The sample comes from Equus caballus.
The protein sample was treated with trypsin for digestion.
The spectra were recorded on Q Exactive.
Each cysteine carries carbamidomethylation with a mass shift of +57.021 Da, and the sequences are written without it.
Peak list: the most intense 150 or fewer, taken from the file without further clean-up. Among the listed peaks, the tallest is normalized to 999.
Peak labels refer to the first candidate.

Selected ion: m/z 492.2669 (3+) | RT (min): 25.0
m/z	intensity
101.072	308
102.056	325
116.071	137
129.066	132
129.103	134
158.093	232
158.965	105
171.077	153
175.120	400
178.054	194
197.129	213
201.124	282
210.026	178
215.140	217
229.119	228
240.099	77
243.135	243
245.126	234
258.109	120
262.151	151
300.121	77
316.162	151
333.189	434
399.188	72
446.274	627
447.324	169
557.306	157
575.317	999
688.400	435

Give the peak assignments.
y1 = 175.120; y2 = 262.151; y3 = 333.189; y4 = 446.274; y5 = 575.317; y6 = 688.400; b2 = 229.119; y1-NH3 = 158.093; y2-NH3 = 245.126; y3-NH3 = 316.162; y5-H2O = 557.306; b4-H2O = 399.188; a2 = 201.124; int. IE-CO = 215.140; int. EQ-H2O = 240.099; int. IE = 243.135; int. EQ = 258.109; imm Q = 101.072; imm E = 102.056

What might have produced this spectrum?
VESTEQLIEIASR (confidence 99%)

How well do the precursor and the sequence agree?
The error is +7.7 ppm, given a calculated m/z of 492.2631.

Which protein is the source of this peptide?
Laminin subunit gamma-1 (LAMC1, F7CV04), residues 1141 to 1153.